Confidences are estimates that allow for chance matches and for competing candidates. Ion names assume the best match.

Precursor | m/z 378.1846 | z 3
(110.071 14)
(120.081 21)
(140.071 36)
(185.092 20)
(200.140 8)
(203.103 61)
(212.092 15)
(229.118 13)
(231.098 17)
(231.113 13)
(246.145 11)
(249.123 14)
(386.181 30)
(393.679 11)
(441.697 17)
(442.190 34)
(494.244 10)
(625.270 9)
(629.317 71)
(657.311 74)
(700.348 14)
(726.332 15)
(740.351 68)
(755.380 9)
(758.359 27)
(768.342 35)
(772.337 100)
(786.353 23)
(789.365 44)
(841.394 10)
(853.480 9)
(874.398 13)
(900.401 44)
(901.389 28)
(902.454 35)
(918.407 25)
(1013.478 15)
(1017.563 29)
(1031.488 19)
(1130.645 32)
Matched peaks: y2+ = 246.145, y6+ = 755.380, y7+ = 902.454, y8+ = 1031.488, b2+ = 231.098, y2-NH3+ = 229.118, y8-H2O+ = 1013.478, a2+ = 203.103, H immonium = 110.071, F immonium = 120.081
Top hit: TEFERSHNI
How sure: 0.99
Modifications: none; Formula: C48H73N15O17; Theoretical neutral mass: 1131.5309 Da; Precursor mass error: +1.0 ppm; Bond coverage: 4 of 8; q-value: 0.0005; Protein match: Dedicator of cytokinesis protein 9 (DOCK9, Q9BZ29); Position in protein: 1885-1893; Residues whose order the peaks leave open: E4-H7, N8-I9

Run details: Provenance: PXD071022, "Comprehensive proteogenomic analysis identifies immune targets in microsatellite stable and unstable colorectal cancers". Biological source: Homo sapiens. The sample: material: primary tumor tissue (large intestine); clinical group: mucinous adenocarcinoma; extract: HLA class I peptides (W6/32 immunoprecipitation). Undigested sample; no protease applied. Instrument used: Orbitrap Ascend.